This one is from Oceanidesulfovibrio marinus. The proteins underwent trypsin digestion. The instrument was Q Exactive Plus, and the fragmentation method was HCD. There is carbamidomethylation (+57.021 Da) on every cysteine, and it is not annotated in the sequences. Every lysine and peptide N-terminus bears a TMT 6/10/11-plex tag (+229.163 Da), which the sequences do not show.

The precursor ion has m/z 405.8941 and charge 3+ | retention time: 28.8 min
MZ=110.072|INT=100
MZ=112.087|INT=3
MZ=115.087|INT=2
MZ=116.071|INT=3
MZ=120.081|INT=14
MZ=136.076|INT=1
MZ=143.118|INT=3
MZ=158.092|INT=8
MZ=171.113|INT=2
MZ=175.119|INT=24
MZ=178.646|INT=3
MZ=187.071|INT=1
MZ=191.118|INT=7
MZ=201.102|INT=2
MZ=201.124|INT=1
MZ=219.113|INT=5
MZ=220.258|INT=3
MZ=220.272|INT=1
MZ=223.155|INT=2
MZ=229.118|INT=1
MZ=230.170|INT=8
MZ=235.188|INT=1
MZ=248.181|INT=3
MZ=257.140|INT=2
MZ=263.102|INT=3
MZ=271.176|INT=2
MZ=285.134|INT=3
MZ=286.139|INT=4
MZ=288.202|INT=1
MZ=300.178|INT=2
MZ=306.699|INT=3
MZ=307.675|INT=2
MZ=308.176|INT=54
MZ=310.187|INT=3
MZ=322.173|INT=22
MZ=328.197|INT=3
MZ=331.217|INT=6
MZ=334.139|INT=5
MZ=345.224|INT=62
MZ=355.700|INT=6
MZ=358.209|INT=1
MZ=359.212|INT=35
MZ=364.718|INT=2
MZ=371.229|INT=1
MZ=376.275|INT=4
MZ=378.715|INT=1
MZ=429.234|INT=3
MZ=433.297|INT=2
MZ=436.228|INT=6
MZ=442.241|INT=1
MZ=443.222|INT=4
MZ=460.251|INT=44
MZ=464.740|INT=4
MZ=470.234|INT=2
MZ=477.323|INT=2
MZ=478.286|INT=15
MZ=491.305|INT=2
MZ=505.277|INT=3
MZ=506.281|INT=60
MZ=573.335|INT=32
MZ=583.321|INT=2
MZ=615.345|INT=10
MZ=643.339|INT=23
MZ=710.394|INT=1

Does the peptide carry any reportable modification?
Modifications to report: none.

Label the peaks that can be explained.
175.119 [y(1)+] | 288.202 [y(2)+] | 345.224 [y(3)+] | 460.251 [y(4)+] | 573.335 [y(5)+] | 710.394 [y(6)+] | 355.700 [y(6)++] | 429.234 [y(7)++] | 359.212 [b(1)+] | 506.281 [b(2)+] | 643.339 [b(3)+] | 322.173 [b(3)++] | 378.715 [b(4)++] | 436.228 [b(5)++] | 464.740 [b(6)++] | 158.092 [y(1)-NH3+] | 271.176 [y(2)-NH3+] | 328.197 [y(3)-NH3+] | 442.241 [y(4)-H2O+] | 443.222 [y(4)-NH3+] | 331.217 [a(1)+] | 478.286 [a(2)+] | 615.345 [a(3)+] | 143.118 [internal GI-CO] | 171.113 [internal GI] | 201.124 [internal ID-CO] | 229.118 [internal ID] | 257.140 [internal FH-CO] | 285.134 [internal FH] | 286.139 [internal IDG] | 110.072 [H immonium] | 112.087 [R-NH3 immonium] | 120.081 [F immonium] | 230.170 [tag ion]

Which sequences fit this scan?
EFHIDGIR
P(correct): 0.99

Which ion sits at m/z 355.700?
That peak, m/z 355.700, is y(6)++: the last 6 residues (HIDGIR), charge 2+.

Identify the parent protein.
1,4-alpha-glucan branching enzyme GlgB (glgB, A0A6P1ZLC7), residues 304 to 311.

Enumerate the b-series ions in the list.
b1, b2, b3, b4, b5 and b6.